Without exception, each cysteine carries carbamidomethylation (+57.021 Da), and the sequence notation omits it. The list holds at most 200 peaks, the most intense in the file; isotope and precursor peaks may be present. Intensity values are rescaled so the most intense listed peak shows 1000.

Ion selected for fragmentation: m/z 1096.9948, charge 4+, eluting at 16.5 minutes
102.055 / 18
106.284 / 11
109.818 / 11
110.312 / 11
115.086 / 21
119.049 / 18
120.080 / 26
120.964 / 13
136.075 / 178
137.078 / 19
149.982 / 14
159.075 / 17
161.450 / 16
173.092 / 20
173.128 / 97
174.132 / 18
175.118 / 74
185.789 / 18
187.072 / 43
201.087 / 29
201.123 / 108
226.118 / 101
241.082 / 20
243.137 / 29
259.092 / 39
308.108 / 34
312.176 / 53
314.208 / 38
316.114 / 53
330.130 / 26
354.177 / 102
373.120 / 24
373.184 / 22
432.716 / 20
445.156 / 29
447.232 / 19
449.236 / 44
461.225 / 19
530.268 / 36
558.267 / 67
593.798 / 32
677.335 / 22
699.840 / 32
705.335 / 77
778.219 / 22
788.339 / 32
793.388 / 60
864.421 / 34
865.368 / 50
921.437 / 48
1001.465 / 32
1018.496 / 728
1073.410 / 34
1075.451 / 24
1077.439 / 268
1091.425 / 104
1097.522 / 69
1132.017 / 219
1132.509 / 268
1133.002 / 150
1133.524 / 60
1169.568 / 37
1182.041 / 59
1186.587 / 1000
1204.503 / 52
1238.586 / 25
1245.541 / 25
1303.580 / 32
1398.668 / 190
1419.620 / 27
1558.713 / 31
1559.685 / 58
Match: SLLEDDDMGDLVDAEEYLVPQQGFFCPDPAPGAGGMVHHR (prob. 90%)
Explained intensity: 83% | Bonds covered: 18 of 39 | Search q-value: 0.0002 | Order taken from the database: S1-L2, E4-D5, M8-D10, D13-V19, P20-F25, P27-D28, P29-A30, G34-V37
Ions assigned: Imm-E = 102.055, Imm-F = 120.080, Imm-Y = 136.075, Imm-Y 13C = 137.078, int DA-CO = 159.075, int AE-CO = 173.092, a2 = 173.128, a2 13C = 174.132, y1 = 175.118, int DA = 187.072, int AE = 201.087, b2 = 201.123, int PQ = 226.118, int EE-H2O = 241.082, int EE = 259.092, int FC = 308.108, y2 = 312.176, b3 = 314.208, int DAE = 316.114, int AEE = 330.130, int PQQ = 354.177, int CPD = 373.120, y8++ = 432.716, int DAEE = 445.156, y3 = 449.236, y9++ = 461.225, b5 = 558.267, y12++ = 593.798, y14++ = 699.840, int PQQGFF = 705.335, b7 = 788.339, y7 = 793.388, y8 = 864.421, y9 = 921.437, y10-NH3 = 1001.465, y10 = 1018.496, b10-H2O = 1073.410, b10 = 1091.425, y21++ = 1132.017, y21++ 13C = 1132.509, y21++ 13C2 = 1133.002, y12-NH3 = 1169.568, y12 = 1186.587, b11 = 1204.503, b12 = 1303.580, y14 = 1398.668, y15 = 1558.713

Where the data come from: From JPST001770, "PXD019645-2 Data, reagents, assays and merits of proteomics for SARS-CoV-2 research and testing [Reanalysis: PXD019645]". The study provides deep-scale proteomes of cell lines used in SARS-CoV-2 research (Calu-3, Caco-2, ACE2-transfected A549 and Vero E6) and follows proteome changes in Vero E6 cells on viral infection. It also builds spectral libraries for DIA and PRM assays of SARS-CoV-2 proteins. The proteins underwent trypsin digestion. Instrument | Orbitrap Fusion Lumos.